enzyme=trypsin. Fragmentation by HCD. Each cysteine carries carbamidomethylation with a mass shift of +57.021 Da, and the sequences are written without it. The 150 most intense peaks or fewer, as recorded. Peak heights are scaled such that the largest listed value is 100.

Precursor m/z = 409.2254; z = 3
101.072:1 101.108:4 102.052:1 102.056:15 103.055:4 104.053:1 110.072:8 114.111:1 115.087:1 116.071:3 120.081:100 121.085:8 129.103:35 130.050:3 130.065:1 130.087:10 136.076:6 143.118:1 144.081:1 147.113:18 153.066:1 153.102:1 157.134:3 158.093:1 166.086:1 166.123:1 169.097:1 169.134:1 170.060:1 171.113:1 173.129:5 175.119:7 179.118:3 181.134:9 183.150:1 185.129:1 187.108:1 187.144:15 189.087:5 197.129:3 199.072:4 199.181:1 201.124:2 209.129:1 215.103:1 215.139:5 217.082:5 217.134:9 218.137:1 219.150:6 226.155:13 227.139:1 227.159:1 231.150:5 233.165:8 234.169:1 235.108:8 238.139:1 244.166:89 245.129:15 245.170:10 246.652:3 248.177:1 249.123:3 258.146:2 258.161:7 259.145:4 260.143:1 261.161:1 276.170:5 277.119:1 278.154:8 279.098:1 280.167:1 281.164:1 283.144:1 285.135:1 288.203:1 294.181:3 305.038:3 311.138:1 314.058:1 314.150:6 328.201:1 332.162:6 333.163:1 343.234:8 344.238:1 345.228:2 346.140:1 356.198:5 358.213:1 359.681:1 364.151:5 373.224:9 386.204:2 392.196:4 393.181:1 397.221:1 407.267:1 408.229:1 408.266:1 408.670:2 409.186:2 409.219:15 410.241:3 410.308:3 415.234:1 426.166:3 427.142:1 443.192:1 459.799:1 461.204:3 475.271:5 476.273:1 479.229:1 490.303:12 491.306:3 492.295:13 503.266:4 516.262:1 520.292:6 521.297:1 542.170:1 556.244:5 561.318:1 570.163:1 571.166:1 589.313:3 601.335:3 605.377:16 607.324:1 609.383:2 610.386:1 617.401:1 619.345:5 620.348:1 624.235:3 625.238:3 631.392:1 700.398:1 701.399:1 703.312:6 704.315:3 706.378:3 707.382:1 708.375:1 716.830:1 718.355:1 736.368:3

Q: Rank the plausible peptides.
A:
1) KFPFSEFVPK 0.99

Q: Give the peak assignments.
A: [(101.108, "a1"), (102.056, "imm. E"), (120.081, "imm. F"), (121.085, "imm. F M+1"), (129.103, "y1-H2O"), (130.087, "y1-NH3"), (147.113, "y1"), (169.134, "VP-CO internal"), (189.087, "SE-CO internal"), (197.129, "VP internal"), (199.072, "SE-H2O internal"), (217.082, "SE internal"), (217.134, "FP-CO internal"), (218.137, "FP-CO internal M+1"), (226.155, "y2-H2O"), (227.139, "y2-NH3"), (227.159, "y2-H2O M+1"), (235.108, "FS internal"), (244.166, "y2"), (245.129, "FP internal"), (245.170, "y2 M+1"), (248.177, "a2"), (249.123, "EF-CO internal"), (258.161, "b2-H2O"), (259.145, "b2-NH3"), (276.170, "b2"), (277.119, "EF internal"), (314.150, "PFS-H2O internal"), (332.162, "PFS internal"), (333.163, "PFS internal M+1"), (343.234, "y3"), (344.238, "y3 M+1"), (345.228, "a3"), (346.140, "FSE-H2O internal"), (356.198, "b3-NH3"), (359.681, "b6-H2O 2+"), (364.151, "FSE internal"), (373.224, "b3"), (392.196, "FPF internal"), (461.204, "PFSE internal"), (479.229, "FPFS internal"), (490.303, "y4"), (491.306, "y4 M+1"), (492.295, "a4"), (503.266, "b4-NH3"), (520.292, "b4"), (521.297, "b4 M+1"), (589.313, "b5-H2O"), (601.335, "y5-H2O"), (607.324, "b5"), (619.345, "y5"), (620.348, "y5 M+1"), (706.378, "y6"), (707.382, "y6 M+1"), (708.375, "a6"), (718.355, "b6-H2O"), (736.368, "b6")]

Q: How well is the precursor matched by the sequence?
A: Calculation gives m/z 409.2254, hence an error of +0.1 ppm.

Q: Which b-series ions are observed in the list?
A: b2, b3, b4, b5 and b6.

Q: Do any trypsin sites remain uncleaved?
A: Cleavage was missed after K1, for a total of 1.

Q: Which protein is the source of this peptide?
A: Exocyst complex component 6B (EXOC6B, Q9Y2D4), residues 487 to 496.